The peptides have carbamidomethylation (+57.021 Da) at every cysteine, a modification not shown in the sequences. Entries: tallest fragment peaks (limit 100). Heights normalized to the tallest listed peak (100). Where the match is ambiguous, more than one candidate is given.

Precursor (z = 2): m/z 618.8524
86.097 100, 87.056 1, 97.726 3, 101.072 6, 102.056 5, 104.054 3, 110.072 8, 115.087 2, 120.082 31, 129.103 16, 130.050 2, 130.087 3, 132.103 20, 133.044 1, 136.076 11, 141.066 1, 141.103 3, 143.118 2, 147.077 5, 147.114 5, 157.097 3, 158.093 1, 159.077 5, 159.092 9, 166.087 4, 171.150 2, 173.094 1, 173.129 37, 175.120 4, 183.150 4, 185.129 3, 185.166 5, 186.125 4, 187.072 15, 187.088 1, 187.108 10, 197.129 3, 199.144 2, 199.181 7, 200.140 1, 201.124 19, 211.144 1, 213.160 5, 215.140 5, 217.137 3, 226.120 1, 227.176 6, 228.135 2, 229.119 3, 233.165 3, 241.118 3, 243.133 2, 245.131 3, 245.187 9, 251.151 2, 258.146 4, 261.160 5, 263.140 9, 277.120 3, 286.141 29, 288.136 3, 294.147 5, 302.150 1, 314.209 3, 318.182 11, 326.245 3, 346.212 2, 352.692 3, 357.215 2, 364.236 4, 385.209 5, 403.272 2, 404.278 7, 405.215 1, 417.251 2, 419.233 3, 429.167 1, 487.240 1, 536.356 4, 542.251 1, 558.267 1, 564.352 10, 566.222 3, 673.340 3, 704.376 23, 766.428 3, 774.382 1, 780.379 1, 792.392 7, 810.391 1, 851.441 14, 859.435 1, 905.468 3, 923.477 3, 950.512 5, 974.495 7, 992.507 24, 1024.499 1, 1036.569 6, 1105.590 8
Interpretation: TVLLHPDSELL
Chance of being right: 0.99
PTMs: none; Calculated mass: 1235.6762 Da; Mass error: +11.4 ppm; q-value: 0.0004; Peptide ends: one end was not made by the enzyme; Order taken from the database: T1-V2, P6-E9
Peaks accounted for: {"132.10": "y1+ +L", "245.19": "y2+ +L", "673.34": "y6+", "810.39": "y7+ +H", "923.48": "y8+ +L", "1036.57": "y9+ +L", "201.12": "b2+ +TV", "314.21": "b3+ +L", "564.35": "b5+ +LH", "992.51": "b9+", "1105.59": "b10+ +L", "227.18": "y2-H2O+", "792.39": "y7-H2O+", "905.47": "y8-H2O+", "974.50": "b9-H2O+", "173.13": "a2+", "536.36": "a5+", "185.17": "internal VL-CO", "213.16": "internal VL", "215.14": "internal EL-CO", "243.13": "internal EL", "251.15": "internal LH", "326.25": "internal VLL", "364.24": "internal LLH", "86.10": "imm L/I", "102.06": "imm E", "110.07": "imm H"}

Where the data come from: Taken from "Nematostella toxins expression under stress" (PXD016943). The analysed material came from Nematostella vectensis. The sample was digested using trypsin. Instrument used: Q Exactive. Fragmentation used: HCD.